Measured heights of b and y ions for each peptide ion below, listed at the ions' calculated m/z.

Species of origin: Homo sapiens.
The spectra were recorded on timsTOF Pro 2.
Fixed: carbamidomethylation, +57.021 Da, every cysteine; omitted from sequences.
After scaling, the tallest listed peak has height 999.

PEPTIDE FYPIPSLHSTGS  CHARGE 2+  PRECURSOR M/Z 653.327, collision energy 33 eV
408.192 896 b3
488.210 327 y5
601.294 411 y6
688.326 430 y7
785.379 999 y8
995.516 430 y10

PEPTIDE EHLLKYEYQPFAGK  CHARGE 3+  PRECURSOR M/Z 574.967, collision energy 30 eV
267.109 630 b2
275.171 561 y3
380.193 671 b3
422.240 807 y4
493.277 999 b4
519.293 698 y5
602.803 712 b9++
647.351 192 y6
784.435 506 b6
810.414 233 y7
939.457 301 y8
1076.541 164 b8
1102.520 424 y9
1204.600 602 b9
1230.615 137 y10

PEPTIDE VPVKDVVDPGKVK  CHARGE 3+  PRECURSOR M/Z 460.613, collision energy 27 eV
246.181 264 y2
322.192 517 y6++
374.276 459 y3
431.298 356 y4
528.350 999 y5
539.319 861 b5
542.822 459 y10++
638.387 356 b6
640.882 517 y12++
643.377 494 y6
742.446 379 y7
852.483 253 b8
956.541 126 y9
1084.636 126 y10

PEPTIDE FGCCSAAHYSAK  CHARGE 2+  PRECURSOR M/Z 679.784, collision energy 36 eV
365.128 358 b3
468.245 321 y4
834.410 136 y8
994.441 271 y9
1211.493 999 y11
1212.456 259 b11

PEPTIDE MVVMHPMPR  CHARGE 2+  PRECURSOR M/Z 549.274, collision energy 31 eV
231.116 190 b2
272.172 47 y2
330.185 366 b3
403.212 112 y3
461.225 54 b4
500.265 999 y4
598.284 123 b5
637.324 467 y5
768.364 278 y6
826.377 112 b7
867.433 198 y7
966.501 151 y8

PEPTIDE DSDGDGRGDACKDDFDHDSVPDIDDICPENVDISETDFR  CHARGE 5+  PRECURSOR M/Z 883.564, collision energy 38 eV
322.187 569 y2
437.214 461 y3
490.142 261 b5
538.262 215 y4
541.262 400 y9++
598.283 85 y10++
667.305 353 y5
675.255 476 b13++
711.331 438 y12++
732.768 323 b14++
754.337 553 y6
791.346 430 y13++
867.421 346 y7
875.313 430 b9
932.345 453 b17++
982.448 507 y8
989.859 230 b18++
1033.375 169 b19++
1076.971 85 y18++
1081.516 77 y9
1082.909 999 b20++
1106.380 85 b11
1188.949 77 b22++
1195.559 207 y10
1218.547 353 y21++
1234.475 246 b12
1303.004 400 b24++
1324.602 369 y11
1360.518 77 b25++
1417.060 177 b26++
1421.654 154 y12
1497.075 369 b27++

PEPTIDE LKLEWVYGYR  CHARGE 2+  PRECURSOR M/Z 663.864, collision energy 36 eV
355.270 812 b3
395.204 549 y3
558.267 241 y4
657.336 373 y5
769.461 263 b6
843.415 538 y6
972.457 790 y7
989.545 527 b8
1085.542 999 y8

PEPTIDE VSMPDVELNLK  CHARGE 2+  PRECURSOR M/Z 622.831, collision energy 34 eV
374.240 513 y3
487.324 336 y4
616.366 645 y5
715.435 88 y6
830.462 999 y7
927.515 937 y8
1058.555 97 y9
1145.587 663 y10

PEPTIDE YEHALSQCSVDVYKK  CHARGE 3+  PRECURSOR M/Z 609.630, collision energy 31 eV
275.208 513 y2
326.687 260 y5++
415.196 561 b7++
419.737 322 y7++
430.172 862 b3
438.271 233 y3
495.211 233 b8++
499.752 999 y8++
501.209 329 b4
537.340 780 y4
607.298 404 y10++
614.293 274 b5
652.366 622 y5
663.840 178 y11++
699.358 144 y12++
701.325 144 b6
751.435 540 y6
767.888 110 y13++
829.384 438 b7
838.467 253 y7
989.415 171 b8
998.498 171 y8
1076.447 75 b9
1175.515 75 b10
1290.542 75 b11

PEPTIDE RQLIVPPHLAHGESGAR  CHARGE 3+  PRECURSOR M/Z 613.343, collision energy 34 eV
256.171 220 b4++
354.232 356 b6++
390.210 125 y4
449.230 398 y9++
471.288 246 b8++
511.335 267 b4
519.252 58 y5
563.348 136 b10++
566.286 58 y11++
576.274 267 y6
610.404 999 b5
614.813 199 y12++
707.456 199 b6
713.333 52 y7
784.370 246 y8
897.454 136 y9
1034.513 141 y10
1131.565 152 y11

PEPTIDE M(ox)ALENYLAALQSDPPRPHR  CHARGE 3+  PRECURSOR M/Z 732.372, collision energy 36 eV
380.222 999 y6++
575.249 734 b5
637.342 362 y11++
672.860 371 y12++
759.437 230 y6
810.934 884 y14++
932.477 725 y16++
1024.537 300 y18++
1089.555 433 y9

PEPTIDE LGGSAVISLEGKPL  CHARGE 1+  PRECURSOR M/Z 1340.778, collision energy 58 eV
315.166 490 b4
485.272 908 b6
543.314 672 y5
598.356 818 b7
685.388 236 b8
743.430 527 y7
798.472 890 b9
927.515 236 b10
984.536 418 b11
1112.631 999 b12
1113.651 745 y11
1209.684 654 b13

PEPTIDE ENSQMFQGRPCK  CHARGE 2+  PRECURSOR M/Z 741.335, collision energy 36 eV
307.143 689 y2
331.125 609 b3
404.196 574 y3
459.183 666 b4
590.224 609 b5
617.319 999 y5
745.377 632 y6
892.446 138 y7
1023.486 723 y8
1078.474 253 b9
1151.545 712 y9
1238.577 586 y10